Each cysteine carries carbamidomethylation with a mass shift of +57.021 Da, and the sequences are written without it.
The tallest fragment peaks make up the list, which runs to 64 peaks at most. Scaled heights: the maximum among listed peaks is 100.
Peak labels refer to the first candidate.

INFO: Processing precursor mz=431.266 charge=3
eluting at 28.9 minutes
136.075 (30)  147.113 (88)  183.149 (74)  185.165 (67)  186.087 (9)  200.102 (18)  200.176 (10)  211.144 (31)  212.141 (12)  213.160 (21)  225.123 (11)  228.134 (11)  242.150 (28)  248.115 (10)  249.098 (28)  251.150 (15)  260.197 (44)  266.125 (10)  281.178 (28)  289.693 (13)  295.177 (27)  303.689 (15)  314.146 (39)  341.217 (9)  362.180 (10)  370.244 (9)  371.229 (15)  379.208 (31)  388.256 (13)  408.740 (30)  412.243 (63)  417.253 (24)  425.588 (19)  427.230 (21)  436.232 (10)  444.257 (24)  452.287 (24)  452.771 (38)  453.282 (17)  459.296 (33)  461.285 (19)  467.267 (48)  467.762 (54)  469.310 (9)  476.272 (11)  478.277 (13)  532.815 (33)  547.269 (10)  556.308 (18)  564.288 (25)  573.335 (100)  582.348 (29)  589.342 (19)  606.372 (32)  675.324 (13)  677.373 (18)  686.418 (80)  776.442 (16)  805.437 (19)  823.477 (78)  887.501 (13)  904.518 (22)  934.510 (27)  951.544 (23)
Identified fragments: y1 +K at 147.113 | y2 +L at 260.197 | y3 +Q at 388.256 | y4 +A at 459.296 | y5 +N at 573.335 | y6 +L at 686.418 | y7 +H at 823.477 | y7^2 at 412.243 | y8 +Q at 951.544 | y8^2 at 476.272 | y9^2 +I at 532.815 | y10^2 +V at 582.348 | b4 at 469.310 | b5 +H at 606.372 | b5^2 at 303.689 | b7^2 +LN at 417.253 | b8^2 +A at 452.771 | y3-H2O at 370.244 | y3-NH3 at 371.229 | y5-NH3 at 556.308 | y8-NH3 at 934.510 | y8-NH3^2 at 467.762 | b2-NH3 at 211.144 | b4-NH3 at 452.287 | b5-NH3 at 589.342 | b5-NH3^2 at 295.177 | b7-NH3^2 at 408.740 | b8-NH3 at 887.501 | b8-NH3^2 at 444.257 | a2 at 200.176 | prec-NH3^3 at 425.588 | int(VI-CO) at 185.165 | int(NA) at 186.087 | int(AQ) at 200.102 | int(VI) at 213.160 | int(LN) at 228.134 | int(IQ) at 242.150 | int(HL) at 251.150 | int(QH) at 266.125 | int(NAQ) at 314.146 | int(VIQ) at 341.217 | int(IQH) at 379.208 | int(LNAQ) at 427.230 | int(HLNA) at 436.232 | int(VIQH) at 478.277
Candidates, best first:
1. KVIQHLNAQLK, 0.99
Modifications: none; Elemental formula: C58H102N18O15; Calculated mass: 1290.7772 Da; Backbone bonds with an ion: 10 of 10; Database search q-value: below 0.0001; Source protein: Bacterioferritin (bfr, Q1LRU2); Protein positions: 6-16; Taxon: Cupriavidus metallidurans

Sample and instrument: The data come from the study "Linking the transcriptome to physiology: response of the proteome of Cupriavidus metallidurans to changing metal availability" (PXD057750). The biological source of the sample is Cupriavidus metallidurans CH34. The sample: medium: Tris-buffered mineral salt medium with sodium gluconate. The sample was digested using trypsin. Recorded with HCD fragmentation (instrument: Orbitrap Exploris 480).